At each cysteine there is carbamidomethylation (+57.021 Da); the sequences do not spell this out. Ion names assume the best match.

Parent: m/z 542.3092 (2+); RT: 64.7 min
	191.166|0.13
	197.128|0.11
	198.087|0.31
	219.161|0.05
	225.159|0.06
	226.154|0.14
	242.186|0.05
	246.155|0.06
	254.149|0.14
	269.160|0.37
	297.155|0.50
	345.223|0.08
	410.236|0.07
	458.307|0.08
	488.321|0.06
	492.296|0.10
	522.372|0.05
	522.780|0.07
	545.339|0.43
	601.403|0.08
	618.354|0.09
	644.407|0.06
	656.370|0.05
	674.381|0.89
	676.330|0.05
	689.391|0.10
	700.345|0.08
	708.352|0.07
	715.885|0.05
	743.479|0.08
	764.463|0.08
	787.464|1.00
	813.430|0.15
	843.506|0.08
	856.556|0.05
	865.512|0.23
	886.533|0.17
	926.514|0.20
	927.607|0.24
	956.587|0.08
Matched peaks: 787.464 (y7); 674.381 (y6); 297.155 (b3); 545.339 (y5); 269.160 (a3); 198.087 (b2); 886.533 (y8); 197.128 (int PV); 492.296 (y9++); 458.307 (y4); 345.223 (y3); 410.236 (b4); 246.155 (y2); 656.370 (y6-H2O)
Peptide matches:
1. [+43.0058]-GPVLESIVAR (confidence 0.99)
Elemental formula: C47H82N14O15; Calculated mass: 1082.6084 Da; Error: -4.2 ppm; Share of listed intensity explained: 63%; Cleavages seen: 8 of 9; Protein: Activating signal cointegrator 1 complex subunit 3 (ASCC3, Q8N3C0); Position in protein: 621-630; Measured neutral mass: 1082.604 Da; Order taken from the database: A9-R10

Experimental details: The specimen is from Homo sapiens. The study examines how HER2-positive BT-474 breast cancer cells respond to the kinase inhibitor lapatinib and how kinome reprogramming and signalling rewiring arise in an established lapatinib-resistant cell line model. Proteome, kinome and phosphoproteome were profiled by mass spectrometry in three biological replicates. Recorded for this sample: strain: BT-474; material: cultured breast cancer cells; extract: full proteome, hydrophilic strong anion exchange fractionation; fraction: 4. Peptides were generated by digestion with trypsin. MS2 fragmentation method: HCD.